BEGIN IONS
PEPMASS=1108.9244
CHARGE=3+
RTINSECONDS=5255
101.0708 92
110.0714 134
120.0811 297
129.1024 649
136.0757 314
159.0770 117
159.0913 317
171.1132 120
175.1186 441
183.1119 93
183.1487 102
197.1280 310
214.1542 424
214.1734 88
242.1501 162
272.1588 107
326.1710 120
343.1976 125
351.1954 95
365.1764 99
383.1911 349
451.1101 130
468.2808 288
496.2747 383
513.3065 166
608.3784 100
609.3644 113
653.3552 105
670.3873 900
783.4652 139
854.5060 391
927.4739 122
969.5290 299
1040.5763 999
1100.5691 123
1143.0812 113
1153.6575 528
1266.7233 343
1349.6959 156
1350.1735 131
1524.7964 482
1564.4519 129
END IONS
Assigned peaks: y1 at 175.1186; y6 at 670.3873; y7 at 783.4652; y8 at 854.5060; y9 at 969.5290; y11 at 1153.6575; y12 at 1266.7233; y14 at 1524.7964; y24 2+ at 1350.1735; b2 at 242.1501; b3 at 343.1976; b5 at 513.3065; b9 at 1040.5763; b20 2+ at 1143.0812; y6-NH3 at 653.3552; b3-NH3 at 326.1710; b4-NH3 at 383.1911; b5-NH3 at 496.2747; b6-H2O at 608.3784; b6-NH3 at 609.3644; a1 at 101.0708; a2 at 214.1542; int(TG) at 159.0770; int(GL) at 171.1132; int(PV) at 197.1280; int(LTG) at 272.1588; imm W at 159.0913
Peptide candidates:
  QLTGLLWN(deam)LSSTDELKEELIADALPVLADR (50%)
  QLTGLLWNLSSTDELKEELIADALPVLADR isolated at M+1 (35%)
Protein's organism: Homo sapiens | Neutral mass: 3323.751 Da

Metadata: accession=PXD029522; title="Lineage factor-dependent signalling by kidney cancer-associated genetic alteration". Material from Homo sapiens was analysed. Experimental condition: material: cells; health: clear cell renal cell carcinoma; treatment: anti-PAX8 pull-down. For digestion, trypsin was used. The measurements used Q Exactive as the mass spectrometer and HCD for fragmentation.